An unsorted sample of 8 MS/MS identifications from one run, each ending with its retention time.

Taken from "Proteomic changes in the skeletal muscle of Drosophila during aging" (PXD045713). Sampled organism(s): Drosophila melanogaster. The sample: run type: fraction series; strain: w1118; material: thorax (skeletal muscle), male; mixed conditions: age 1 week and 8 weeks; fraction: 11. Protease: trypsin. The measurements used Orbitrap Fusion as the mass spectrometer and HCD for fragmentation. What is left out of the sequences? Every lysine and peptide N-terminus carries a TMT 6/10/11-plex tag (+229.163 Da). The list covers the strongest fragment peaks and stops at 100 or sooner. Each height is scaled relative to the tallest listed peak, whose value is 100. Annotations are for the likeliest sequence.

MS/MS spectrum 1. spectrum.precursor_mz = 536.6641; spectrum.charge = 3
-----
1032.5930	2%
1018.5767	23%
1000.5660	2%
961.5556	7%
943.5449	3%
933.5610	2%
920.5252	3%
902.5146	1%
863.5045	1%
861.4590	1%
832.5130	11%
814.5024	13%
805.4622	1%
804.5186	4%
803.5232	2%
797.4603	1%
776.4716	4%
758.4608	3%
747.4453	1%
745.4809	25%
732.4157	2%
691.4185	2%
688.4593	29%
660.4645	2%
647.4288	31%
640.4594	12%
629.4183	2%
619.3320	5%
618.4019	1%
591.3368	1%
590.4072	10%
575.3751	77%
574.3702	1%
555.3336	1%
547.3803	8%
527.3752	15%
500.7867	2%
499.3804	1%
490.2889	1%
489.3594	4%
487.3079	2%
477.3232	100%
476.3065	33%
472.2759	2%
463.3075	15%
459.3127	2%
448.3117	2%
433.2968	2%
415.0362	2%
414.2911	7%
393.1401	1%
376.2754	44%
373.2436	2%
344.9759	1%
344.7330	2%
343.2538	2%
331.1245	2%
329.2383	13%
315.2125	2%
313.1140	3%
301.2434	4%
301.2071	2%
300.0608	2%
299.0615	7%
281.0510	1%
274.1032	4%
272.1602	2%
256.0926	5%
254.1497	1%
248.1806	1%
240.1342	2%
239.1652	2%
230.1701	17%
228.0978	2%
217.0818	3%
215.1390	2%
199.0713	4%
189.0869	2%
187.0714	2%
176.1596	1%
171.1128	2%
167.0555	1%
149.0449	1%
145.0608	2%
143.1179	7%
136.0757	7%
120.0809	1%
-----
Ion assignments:
ion	m/z
immonium F	120.08
int(IG-CO)	143.12
int(GS)	145.06
int(IG)	171.11
int(EG)	187.07
int(SE-CO)	189.09
int(SE-H2O)	199.07
int(IT)	215.14
int(SE)	217.08
tag ion	230.17
y2²⁺	239.17
int(GIT-H2O)	254.15
int(GSE-H2O)	256.09
int(GIT)	272.16
int(GSE)	274.10
a1	301.24
y4-H2O²⁺	315.21
b1	329.24
int(GSEG)	331.12
y1	376.28
a2	448.31
y2-H2O	459.31
b2	476.31
y2	477.32
a3	547.38
b3	575.38
y3	590.41
y4-H2O	629.42
y4	647.43
a4	660.46
b4	688.46
b5	745.48
y5-H2O	758.46
y5	776.47
a6	804.52
b6-H2O	814.50
b6	832.51
y6	863.50
y7-H2O	902.51
y7	920.53
a7	933.56
b7-H2O	943.54
b7	961.56
b8-H2O	1000.57
b8	1018.58
Leading candidate: VFVIGSEGITK, 0.99
Eluted at 89.5 min

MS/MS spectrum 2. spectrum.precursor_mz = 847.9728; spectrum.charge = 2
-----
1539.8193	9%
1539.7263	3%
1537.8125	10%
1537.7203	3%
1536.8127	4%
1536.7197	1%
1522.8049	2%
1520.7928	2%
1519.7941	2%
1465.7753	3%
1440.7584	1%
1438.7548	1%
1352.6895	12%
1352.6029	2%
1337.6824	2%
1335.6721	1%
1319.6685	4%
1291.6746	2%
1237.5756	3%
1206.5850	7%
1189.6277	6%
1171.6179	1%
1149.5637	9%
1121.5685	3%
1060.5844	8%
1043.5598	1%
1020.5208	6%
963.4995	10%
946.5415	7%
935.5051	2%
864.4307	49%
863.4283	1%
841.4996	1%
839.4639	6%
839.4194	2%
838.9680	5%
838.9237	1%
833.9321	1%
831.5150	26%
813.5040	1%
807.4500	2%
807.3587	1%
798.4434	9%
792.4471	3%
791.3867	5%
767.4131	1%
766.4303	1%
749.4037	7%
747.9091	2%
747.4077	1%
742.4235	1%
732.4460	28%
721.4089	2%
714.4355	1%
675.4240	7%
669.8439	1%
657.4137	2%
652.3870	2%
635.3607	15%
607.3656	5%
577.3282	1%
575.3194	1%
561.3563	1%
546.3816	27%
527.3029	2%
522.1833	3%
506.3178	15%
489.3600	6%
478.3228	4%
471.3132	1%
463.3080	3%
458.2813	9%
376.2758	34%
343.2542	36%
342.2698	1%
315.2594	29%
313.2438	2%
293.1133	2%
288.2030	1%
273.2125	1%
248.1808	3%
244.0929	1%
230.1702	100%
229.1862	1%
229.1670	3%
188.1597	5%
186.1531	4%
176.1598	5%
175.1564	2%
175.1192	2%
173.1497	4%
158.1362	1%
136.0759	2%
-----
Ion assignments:
ion	m/z
immonium Y	136.08
tag ion	230.17
int(EN)	244.09
int(YE)	293.11
a1	315.26
b1	343.25
y1	376.28
a2	478.32
y2	489.36
b2	506.32
int(YEND)	522.18
y3	546.38
a3	607.37
b3	635.36
y4-H2O	657.41
y4	675.42
y5-H2O	714.44
a4	721.41
y5	732.45
b4	749.40
y6-H2O	813.50
y6	831.52
precursor-H2O²⁺	838.97
precursor-NH3²⁺	839.46
b5	864.43
a6	935.51
y7	946.54
b6	963.50
b7	1020.52
y8-NH3	1043.56
y8	1060.58
a8	1121.57
b8	1149.56
y9-H2O	1171.62
y9	1189.63
b9	1206.59
a10	1291.67
b10	1319.67
y10-NH3	1335.67
y10	1352.69
Leading candidate: IYENDVGEGLK, 0.99
Eluted at 58.2 min

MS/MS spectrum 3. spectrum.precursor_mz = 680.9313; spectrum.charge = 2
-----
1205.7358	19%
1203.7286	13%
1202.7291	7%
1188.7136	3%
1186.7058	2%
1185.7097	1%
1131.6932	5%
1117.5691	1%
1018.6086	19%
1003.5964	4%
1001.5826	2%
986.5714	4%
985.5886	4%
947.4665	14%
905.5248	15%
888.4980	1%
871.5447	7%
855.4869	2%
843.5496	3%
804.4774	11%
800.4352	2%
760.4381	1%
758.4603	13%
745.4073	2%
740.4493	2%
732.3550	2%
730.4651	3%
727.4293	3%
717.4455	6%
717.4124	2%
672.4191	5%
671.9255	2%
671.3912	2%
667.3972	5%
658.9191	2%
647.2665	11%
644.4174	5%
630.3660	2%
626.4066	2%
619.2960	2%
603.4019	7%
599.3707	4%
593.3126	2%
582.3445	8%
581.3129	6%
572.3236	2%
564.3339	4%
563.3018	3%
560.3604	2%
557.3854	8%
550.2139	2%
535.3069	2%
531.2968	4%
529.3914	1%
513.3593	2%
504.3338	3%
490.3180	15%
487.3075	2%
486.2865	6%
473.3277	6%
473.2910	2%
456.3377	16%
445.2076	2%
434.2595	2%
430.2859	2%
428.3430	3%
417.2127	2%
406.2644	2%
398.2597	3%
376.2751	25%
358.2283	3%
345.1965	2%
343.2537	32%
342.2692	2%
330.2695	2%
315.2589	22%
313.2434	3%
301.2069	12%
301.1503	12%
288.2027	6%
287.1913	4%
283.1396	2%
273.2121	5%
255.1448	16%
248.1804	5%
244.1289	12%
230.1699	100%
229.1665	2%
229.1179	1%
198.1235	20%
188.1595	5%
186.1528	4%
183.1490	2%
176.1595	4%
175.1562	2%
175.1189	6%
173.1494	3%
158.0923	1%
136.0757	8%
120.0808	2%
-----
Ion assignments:
ion	m/z
tag ion	230.17
a1	315.26
b1	343.25
y1	376.28
a2	428.34
b2	456.34
y2-NH3	473.29
y2	490.32
a3	529.39
b3	557.39
y3	603.40
b4-H2O	626.41
b4	644.42
precursor-H2O²⁺	671.93
precursor-NH3²⁺	672.42
y4	717.45
a5	730.47
b5-H2O	740.45
b5	758.46
y5	804.48
a6	843.55
b6	871.54
y6-NH3	888.50
y6	905.52
b7	985.59
y7-NH3	1001.58
y7	1018.61
Leading candidate: ILTSNINK, 0.99
Eluted at 54.9 min

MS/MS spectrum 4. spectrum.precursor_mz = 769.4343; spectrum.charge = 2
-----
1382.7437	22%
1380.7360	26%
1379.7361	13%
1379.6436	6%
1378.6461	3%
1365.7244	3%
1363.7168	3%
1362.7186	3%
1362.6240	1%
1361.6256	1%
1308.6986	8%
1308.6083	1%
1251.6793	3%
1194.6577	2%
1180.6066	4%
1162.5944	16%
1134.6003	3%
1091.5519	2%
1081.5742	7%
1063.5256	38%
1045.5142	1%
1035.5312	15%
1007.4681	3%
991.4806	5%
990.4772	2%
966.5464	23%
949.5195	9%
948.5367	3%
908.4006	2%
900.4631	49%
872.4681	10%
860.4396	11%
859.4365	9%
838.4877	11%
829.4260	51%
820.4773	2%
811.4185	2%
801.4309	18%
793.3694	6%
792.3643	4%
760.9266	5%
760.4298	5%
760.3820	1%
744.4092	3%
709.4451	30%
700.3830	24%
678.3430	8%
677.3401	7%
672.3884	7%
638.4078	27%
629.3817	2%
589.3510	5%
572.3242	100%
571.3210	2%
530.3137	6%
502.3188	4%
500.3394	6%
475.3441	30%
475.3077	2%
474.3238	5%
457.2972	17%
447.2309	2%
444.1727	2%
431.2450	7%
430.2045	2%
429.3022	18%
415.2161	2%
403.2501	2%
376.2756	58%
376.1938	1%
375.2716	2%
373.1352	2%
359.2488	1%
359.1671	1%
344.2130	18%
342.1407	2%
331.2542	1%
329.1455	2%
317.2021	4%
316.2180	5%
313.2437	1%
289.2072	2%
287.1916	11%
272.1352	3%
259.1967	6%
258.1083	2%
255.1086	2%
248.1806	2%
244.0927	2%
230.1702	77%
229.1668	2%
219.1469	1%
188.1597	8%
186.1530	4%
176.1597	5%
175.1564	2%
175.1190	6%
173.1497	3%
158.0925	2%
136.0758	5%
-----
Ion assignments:
ion	m/z
immonium Y	136.08
tag ion	230.17
int(DQ)	244.09
int(QE)	258.11
a1	259.20
b1	287.19
a2	316.22
int(QEA)	329.15
b2	344.21
y1-NH3	359.25
int(DQE)	373.14
y1	376.28
a3	429.30
int(DQEA)	444.17
b3	457.30
y2	475.34
b4	572.32
y3	638.41
a5	672.39
b5	700.38
y4	709.45
precursor-H2O²⁺	760.43
precursor-NH3²⁺	760.93
a6	801.43
b6-H2O	811.42
y5-H2O	820.48
b6	829.43
y5	838.49
a7	872.47
b7	900.46
y6-H2O	948.54
y6-NH3	949.52
y6	966.55
a8	1035.53
b8-H2O	1045.51
b8	1063.53
y7	1081.57
a9	1134.60
b9	1162.59
y8	1194.66
y9	1251.68
Leading candidate: GGLDQEAYVK, 0.99
Likely interfering peptide: SNVVDDMVASNR, charge 2, m/z 768.39; its peaks: y1 175.12, y3 376.19, b2 431.25, y4 447.23, b3 530.31, b4 629.38, y6 677.34, b5 744.41, y7 792.36, b6 859.44, b7 990.48
Eluted at 42.3 min

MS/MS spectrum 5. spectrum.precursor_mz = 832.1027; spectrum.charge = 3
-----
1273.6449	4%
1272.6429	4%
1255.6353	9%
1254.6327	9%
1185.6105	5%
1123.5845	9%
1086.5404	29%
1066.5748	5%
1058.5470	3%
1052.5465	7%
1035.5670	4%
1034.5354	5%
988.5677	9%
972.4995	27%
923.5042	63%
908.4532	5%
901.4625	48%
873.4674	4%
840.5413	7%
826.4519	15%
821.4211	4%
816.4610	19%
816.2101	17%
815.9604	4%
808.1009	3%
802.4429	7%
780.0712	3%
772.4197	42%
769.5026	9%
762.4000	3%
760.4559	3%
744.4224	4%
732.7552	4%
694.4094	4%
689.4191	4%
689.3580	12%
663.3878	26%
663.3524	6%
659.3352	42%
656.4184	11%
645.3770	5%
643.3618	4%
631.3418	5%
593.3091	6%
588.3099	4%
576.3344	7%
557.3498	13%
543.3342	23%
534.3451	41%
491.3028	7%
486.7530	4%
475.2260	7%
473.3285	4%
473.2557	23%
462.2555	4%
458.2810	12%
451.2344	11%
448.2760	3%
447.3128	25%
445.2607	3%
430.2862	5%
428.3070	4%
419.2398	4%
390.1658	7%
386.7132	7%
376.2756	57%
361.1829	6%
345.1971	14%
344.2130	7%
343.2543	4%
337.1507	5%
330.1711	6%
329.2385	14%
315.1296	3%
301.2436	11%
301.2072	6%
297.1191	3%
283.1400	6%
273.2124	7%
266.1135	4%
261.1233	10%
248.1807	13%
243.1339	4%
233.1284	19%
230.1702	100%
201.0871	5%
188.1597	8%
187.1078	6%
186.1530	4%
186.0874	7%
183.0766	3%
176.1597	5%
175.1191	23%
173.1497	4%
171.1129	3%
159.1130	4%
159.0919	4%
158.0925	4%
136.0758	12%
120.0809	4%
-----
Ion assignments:
ion	m/z
immonium Y	136.08
int(AN-CO)	158.09
immonium W	159.09
int(VS-CO)	159.11
int(VA)	171.11
int(EA-H2O)	183.08
int(AN)	186.09
int(VS)	187.11
int(EA)	201.09
tag ion	230.17
int(PY-CO)	233.13
int(LE)	243.13
int(PY)	261.12
int(EAN-H2O)	297.12
int(EAN)	315.13
b1	344.21
y1	376.28
int(EPY)	390.17
y2-NH3	430.29
a2	445.26
y2	447.31
y6²⁺	462.26
b2	473.26
y3	534.35
a3	631.34
y4-H2O	645.38
b3	659.34
y4	663.39
a4	744.42
b4	772.42
y5	826.45
a5	873.47
b5	901.46
y6	923.50
b6	972.50
y7-H2O	1034.54
y7	1052.55
a7	1058.55
b7	1086.54
y8	1123.58
b8	1185.61
b9-H2O	1254.63
b9-H2O isotope	1255.64
b9	1272.64
b9 isotope	1273.64
Leading candidate: NEWLEANVSVAEPYESAK, 0.99
Eluted at 86.5 min

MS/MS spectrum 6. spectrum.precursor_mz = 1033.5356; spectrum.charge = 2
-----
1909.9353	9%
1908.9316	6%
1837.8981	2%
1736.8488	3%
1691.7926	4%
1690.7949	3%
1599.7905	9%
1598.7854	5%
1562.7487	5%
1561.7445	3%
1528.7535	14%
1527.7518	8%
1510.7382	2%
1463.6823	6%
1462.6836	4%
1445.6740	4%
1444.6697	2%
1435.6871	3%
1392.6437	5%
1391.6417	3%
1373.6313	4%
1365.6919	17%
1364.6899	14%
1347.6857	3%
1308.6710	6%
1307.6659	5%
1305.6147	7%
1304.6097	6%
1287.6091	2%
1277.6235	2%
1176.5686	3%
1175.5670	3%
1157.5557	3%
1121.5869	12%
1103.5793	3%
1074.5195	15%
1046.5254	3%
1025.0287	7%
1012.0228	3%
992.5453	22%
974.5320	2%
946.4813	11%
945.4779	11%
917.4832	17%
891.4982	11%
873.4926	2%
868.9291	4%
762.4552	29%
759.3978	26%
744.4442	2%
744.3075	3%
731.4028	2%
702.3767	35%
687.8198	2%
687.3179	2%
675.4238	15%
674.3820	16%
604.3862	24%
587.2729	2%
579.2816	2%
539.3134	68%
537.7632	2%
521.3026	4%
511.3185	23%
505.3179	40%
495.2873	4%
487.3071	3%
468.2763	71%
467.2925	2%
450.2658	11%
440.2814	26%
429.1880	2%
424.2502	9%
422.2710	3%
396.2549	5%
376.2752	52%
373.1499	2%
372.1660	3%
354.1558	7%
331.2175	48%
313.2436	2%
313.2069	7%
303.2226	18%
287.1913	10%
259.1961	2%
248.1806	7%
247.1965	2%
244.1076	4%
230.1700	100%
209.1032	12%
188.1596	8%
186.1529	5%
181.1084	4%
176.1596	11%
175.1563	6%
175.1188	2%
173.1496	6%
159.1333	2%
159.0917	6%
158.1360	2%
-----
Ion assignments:
ion	m/z
immonium W	159.09
int(HA-CO)	181.11
int(HA)	209.10
tag ion	230.17
int(GW)	244.11
a1	303.22
b1	331.22
int(HAY)	372.17
int(GWE)	373.15
y1	376.28
int(HAYG)	429.19
a2	440.28
b2-H2O	450.27
b2	468.28
y2-H2O	487.31
y2	505.32
a3	511.32
b3-H2O	521.30
b7²⁺	537.76
b3	539.31
b8-H2O²⁺	579.28
y3	604.39
a4	674.38
y4	675.42
b10-H2O²⁺	687.32
b10-H2O²⁺ isotope	687.82
b4	702.38
a5	731.40
y5-H2O	744.44
b5	759.40
y5	762.46
y6-H2O	873.49
y6	891.50
a6	917.48
b6	945.48
b6 isotope	946.48
y7-H2O	974.53
y7	992.55
precursor-NH3²⁺	1025.03
a7	1046.53
b7	1074.52
y8-H2O	1103.58
y8	1121.59
b8-H2O	1157.56
b8	1175.57
b8 isotope	1176.57
b9	1304.61
b9 isotope	1305.61
y9	1307.67
y9 isotope	1308.67
y10	1364.69
y10 isotope	1365.69
b10-H2O	1373.63
b10	1391.64
b11-H2O	1444.67
b11-H2O isotope	1445.67
b11	1462.68
b11 isotope	1463.68
y11-NH3	1510.74
y11	1527.75
y11 isotope	1528.75
b12	1561.74
b12 isotope	1562.75
y12	1598.79
y12 isotope	1599.79
b13	1690.79
b13 isotope	1691.79
Leading candidate: THAYGWETESAVEK, 0.99
Eluted at 40.0 min

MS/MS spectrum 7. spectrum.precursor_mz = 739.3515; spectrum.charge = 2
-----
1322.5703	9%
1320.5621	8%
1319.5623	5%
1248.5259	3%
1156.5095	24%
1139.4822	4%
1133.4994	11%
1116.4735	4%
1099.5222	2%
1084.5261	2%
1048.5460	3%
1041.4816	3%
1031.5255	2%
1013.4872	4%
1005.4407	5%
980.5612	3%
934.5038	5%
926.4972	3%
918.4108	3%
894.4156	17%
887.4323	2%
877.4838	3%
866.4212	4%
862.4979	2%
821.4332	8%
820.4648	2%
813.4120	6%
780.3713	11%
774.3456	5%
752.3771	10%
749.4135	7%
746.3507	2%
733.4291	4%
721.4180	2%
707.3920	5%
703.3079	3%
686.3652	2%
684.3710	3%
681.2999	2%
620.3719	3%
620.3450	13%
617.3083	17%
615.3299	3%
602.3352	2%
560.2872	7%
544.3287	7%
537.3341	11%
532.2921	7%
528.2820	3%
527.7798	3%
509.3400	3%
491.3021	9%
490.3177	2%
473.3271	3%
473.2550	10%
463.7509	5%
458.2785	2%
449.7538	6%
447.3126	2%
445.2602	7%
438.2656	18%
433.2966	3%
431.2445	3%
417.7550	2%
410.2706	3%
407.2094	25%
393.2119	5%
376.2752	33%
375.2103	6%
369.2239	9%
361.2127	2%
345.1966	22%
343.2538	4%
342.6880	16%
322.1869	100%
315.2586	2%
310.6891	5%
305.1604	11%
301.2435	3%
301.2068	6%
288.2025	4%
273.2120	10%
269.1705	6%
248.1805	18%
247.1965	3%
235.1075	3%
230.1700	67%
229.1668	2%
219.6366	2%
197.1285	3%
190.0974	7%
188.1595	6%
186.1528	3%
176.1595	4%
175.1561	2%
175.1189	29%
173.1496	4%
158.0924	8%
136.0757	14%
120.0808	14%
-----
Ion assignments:
ion	m/z
immonium F	120.08
immonium Y	136.08
y1-NH3	158.09
y1	175.12
tag ion	230.17
y2-NH3	305.16
y2	322.19
b1	345.20
a2	445.26
b2	473.26
a3	532.29
b3	560.29
b4	617.31
y5-NH3	681.30
a5	752.38
b5	780.37
a6	866.42
b6	894.42
y7	918.41
y8	1005.44
a7	1013.49
b7	1041.48
y9-NH3	1116.47
y9	1133.50
b8-NH3	1139.48
b8	1156.51
Leading candidate: DQSGYNFDFR, 0.99
Eluted at 49.4 min

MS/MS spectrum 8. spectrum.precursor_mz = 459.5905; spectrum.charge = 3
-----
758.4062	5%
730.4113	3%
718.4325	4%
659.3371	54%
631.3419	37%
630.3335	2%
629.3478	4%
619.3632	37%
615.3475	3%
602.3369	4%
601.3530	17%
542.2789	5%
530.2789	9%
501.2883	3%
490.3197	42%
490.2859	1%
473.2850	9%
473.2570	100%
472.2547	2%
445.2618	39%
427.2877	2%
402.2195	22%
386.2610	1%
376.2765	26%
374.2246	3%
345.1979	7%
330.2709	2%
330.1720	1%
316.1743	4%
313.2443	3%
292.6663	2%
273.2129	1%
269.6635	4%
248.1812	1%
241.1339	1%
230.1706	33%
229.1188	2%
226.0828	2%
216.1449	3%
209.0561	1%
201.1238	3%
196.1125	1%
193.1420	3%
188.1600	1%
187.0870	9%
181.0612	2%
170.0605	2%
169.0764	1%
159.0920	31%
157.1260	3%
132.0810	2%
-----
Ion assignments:
ion	m/z
immonium W	159.09
int(VE-CO)	201.12
int(VE)	229.12
tag ion	230.17
b1	345.20
a2	374.22
y1	376.28
b2	402.22
a3	445.26
b3	473.26
y2	490.32
y3-H2O	601.35
y3-NH3	602.34
y3	619.36
a4	631.34
b4	659.34
y4	718.43
a5	730.41
b5	758.41
Leading candidate: DGAWVENK, 0.99
Eluted at 40.8 min